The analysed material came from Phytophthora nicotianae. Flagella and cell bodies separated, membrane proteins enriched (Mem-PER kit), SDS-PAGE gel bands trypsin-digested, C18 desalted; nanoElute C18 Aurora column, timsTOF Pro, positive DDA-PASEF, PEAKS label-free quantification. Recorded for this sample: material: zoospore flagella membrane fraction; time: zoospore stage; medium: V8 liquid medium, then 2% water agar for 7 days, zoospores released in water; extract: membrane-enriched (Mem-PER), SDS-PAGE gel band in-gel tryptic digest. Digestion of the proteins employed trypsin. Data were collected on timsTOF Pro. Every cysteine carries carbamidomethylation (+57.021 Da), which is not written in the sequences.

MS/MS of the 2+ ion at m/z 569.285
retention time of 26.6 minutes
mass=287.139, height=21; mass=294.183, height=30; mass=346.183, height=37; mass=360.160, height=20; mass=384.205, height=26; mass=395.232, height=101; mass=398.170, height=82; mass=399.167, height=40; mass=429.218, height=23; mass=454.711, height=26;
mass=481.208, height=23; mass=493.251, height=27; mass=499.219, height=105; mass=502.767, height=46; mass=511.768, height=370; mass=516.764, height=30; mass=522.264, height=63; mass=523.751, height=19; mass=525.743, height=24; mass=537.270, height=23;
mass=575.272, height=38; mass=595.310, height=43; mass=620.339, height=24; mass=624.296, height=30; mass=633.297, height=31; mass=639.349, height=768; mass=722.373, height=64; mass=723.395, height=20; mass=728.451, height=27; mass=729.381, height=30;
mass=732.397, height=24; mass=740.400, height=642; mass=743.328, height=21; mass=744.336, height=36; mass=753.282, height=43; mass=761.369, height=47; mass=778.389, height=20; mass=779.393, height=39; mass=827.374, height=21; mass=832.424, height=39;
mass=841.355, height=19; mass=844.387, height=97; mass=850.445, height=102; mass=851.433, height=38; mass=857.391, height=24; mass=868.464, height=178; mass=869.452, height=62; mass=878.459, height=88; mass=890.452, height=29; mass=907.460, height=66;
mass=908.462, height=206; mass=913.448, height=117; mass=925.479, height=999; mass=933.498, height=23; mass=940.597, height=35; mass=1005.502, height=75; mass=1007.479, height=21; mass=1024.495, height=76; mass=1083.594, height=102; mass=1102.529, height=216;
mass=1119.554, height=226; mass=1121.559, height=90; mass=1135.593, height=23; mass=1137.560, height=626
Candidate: DPGQTPFTFK
Chance of being right: 99%
Modified residues: none | Calculated monoisotopic mass: 1136.5502 Da | Share of listed intensity explained: 69% | Bond coverage: 7 of 9 | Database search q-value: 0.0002 | Stretches of unproven order: P6-F7, F9-K10
Ion assignments: 294.183 [y2], 395.232 [y3], 398.170 [b4], 481.208 [b5-H2O], 499.219 [b5], 502.767 [y9-H2O++], 511.768 [y9++], 639.349 [y5], 722.373 [y6-H2O], 740.400 [y6], 743.328 [b7], 844.387 [b8], 850.445 [y7-H2O], 851.433 [y7-NH3], 868.464 [y7], 907.460 [y8-H2O], 908.462 [y8-NH3], 925.479 [y8], 1005.502 [y9-NH3], 1137.560 [parent]